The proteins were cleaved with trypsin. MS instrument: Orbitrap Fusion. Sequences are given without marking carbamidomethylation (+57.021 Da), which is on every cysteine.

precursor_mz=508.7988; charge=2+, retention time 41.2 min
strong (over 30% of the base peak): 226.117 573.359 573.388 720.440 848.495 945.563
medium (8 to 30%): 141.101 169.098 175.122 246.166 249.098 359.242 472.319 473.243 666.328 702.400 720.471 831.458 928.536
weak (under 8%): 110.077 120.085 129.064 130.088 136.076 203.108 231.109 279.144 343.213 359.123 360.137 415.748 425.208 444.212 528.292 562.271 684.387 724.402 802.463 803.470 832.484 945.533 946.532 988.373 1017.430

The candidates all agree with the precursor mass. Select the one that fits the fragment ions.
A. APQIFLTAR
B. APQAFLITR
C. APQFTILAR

C, APQFTILAR. Tally of matched b and y ions: 5 for A, 5 for B and 7 for C.

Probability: 99%
Peak assignments: 720.440 (y6), 848.495 (y7), 945.563 (y8), 226.117 (int. PQ), 472.319 (y4), 169.098 (b2), 359.242 (y3), 141.101 (a2), 831.458 (y7-NH3), 928.536 (y8-NH3), 175.122 (y1), 279.144 (b3-H2O), 415.748 (y7-H2O 2+)